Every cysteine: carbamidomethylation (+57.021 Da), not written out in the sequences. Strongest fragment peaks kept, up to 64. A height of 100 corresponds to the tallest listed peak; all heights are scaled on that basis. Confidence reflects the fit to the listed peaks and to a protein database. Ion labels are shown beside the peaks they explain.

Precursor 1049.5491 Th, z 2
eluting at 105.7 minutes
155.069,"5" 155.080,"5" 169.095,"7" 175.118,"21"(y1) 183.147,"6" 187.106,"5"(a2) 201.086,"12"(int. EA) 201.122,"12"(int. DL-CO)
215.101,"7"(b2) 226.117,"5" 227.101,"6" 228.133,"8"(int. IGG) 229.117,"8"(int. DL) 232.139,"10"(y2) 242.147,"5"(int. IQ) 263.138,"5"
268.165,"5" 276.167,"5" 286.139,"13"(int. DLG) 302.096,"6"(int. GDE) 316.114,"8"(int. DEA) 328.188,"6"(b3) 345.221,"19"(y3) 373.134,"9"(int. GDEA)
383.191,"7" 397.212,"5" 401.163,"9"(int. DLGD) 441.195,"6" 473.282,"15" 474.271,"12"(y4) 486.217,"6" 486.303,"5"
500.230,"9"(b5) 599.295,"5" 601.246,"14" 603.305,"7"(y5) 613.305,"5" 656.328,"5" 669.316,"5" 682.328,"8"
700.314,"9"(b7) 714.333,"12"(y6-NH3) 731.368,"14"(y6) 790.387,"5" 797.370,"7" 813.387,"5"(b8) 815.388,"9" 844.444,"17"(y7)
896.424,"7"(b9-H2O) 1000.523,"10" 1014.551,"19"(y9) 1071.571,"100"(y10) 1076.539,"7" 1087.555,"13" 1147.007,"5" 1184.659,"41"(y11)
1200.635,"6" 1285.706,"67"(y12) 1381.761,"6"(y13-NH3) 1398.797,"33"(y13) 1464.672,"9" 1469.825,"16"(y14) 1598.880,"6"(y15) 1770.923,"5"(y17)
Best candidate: VDLGDEALTIGGLIQEELGR, very high
Theoretical neutral mass: 2097.0954 Da; Bond coverage: 16 of 19; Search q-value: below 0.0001; Source protein: HlyC/CorC family transporter (NITMOv2_2300, A0A0K2GCM9); Protein positions: 358-377

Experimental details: Taxon: Nitrospira moscoviensis. Sample details: run type: fraction series; strain: M-1; genome: NZ_CP011801.1; material: cells; medium: NOB mineral salts medium with nitrite; setting: membrane bioreactor, steady state; extract: soluble protein fraction, high pH reversed-phase fractionated; fraction: high pH fraction 6. Cleaved with trypsin. Spectra from Q Exactive.